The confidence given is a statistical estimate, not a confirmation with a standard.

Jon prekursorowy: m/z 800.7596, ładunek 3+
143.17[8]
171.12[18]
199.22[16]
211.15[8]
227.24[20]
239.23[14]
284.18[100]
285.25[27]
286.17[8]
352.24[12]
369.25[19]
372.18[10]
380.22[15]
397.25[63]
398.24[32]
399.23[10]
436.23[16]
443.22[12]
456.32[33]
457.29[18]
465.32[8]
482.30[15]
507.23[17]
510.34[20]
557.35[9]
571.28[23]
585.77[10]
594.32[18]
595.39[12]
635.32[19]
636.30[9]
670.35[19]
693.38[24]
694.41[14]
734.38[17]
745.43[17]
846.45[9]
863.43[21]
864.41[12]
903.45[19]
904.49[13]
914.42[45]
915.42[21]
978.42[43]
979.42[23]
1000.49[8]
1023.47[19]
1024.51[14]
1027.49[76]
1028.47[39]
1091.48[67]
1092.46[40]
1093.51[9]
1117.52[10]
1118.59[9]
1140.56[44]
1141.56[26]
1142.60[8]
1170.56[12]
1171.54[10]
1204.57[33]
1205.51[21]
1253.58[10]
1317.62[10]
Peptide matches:
- HFLPVVTDNFIDVGTGMTPLVK | firm
Mods: none; Chemical formula: C111H174N26O31S; Monoisotopic mass: 2399.2559 Da; Precursor error: +0.4 ppm; Bonds covered: 11 of 21; Organism: Trichodesmium erythraeum; Precursor neutral mass: 2399.257 Da; Order not fixed by the main ion series: H1-F2, L3-V5, T7-N9, D12-V13, G16-M17, P19-K22
Peak labels:
143.17[8] = b2 2+
171.12[18] = ?
199.22[16] = ?
211.15[8] = ?
227.24[20] = ?
239.23[14] = ?
284.18[100] = ?
285.25[27] = ?
286.17[8] = ?
352.24[12] = ?
369.25[19] = ?
372.18[10] = ?
380.22[15] = b3-H2O
397.25[63] = ?
398.24[32] = ?
399.23[10] = ?
436.23[16] = ?
443.22[12] = ?
456.32[33] = y4
457.29[18] = ?
465.32[8] = ?
482.30[15] = ?
507.23[17] = ?
510.34[20] = ?
557.35[9] = y5
571.28[23] = ?
585.77[10] = b10 2+
594.32[18] = b5
595.39[12] = ?
635.32[19] = ?
636.30[9] = ?
670.35[19] = y6-H2O
693.38[24] = b6
694.41[14] = b6 13C
734.38[17] = ?
745.43[17] = y7
846.45[9] = y8
863.43[21] = ?
864.41[12] = ?
903.45[19] = y9
904.49[13] = y9 13C
914.42[45] = ?
915.42[21] = ?
978.42[43] = ?
979.42[23] = ?
1000.49[8] = ?
1023.47[19] = b9
1024.51[14] = b9 13C
1027.49[76] = ?
1028.47[39] = ?
1091.48[67] = ?
1092.46[40] = ?
1093.51[9] = ?
1117.52[10] = y11
1118.59[9] = y11 13C
1140.56[44] = ?
1141.56[26] = ?
1142.60[8] = ?
1170.56[12] = b10
1171.54[10] = b10 13C
1204.57[33] = ?
1205.51[21] = ?
1253.58[10] = ?
1317.62[10] = ?

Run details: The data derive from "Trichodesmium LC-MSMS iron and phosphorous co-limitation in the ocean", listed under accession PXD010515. In terms of species, the sample is from Trichodesmium erythraeum IMS101. Proteins extracted, embedded in polyacrylamide tube gel, reduced, alkylated, trypsin digested, peptides extracted; label-free LC-MS/MS on Orbitrap Fusion. Recorded for this sample: strain: IMS101. Digestion: trypsin. Source instrument: Orbitrap Fusion. Fragment tolerance: 0.5 m/z.